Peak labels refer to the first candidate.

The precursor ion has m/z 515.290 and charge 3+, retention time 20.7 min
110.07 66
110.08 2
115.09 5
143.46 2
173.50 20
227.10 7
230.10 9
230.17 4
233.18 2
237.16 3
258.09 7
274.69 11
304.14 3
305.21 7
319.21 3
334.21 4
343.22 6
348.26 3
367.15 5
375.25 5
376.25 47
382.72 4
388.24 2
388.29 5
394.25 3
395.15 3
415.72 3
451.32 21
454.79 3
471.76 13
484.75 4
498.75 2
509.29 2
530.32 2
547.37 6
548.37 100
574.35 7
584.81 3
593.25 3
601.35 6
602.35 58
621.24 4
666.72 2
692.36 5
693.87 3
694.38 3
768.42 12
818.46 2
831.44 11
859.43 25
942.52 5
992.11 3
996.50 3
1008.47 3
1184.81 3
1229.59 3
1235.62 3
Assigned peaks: 110.07 H immonium | 227.10 internal PE | 230.10 internal PC(cam)-CO | 258.09 internal PC(cam) | 274.69 y2++ | 305.21 cleaved tag | 343.22 y3++ | 348.26 a1 | 376.25 b1 | 395.15 internal PC(cam)H | 451.32 y1 | 471.76 y5++ | 498.75 b6++ | 509.29 parent-H2O+++ | 548.37 y2 | 574.35 a3 | 584.81 y7++ | 602.35 b3 | 621.24 internal PEPC(cam)H | 831.44 a5 | 859.43 b5 | 942.52 y5 | 996.50 b6
Putative IDs:
1. (tmtpro)-APEPC(cam)HPK(tmtpro)	near certain, 99%
Modified residues: a TMTpro tag on the N-terminus, carbamidomethylation on C5 and a TMTpro tag on K8 | Theoretical neutral mass: 1542.8474 Da | Matched intensity: 75% | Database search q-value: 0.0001 | Measured neutral mass: 1542.848 Da

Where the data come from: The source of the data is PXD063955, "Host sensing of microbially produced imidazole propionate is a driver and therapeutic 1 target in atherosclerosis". Sample source (organism): Mus musculus. The sample was digested using trypsin. The peptide ions were fragmented by HCD; the mass spectrometer was Orbitrap Fusion.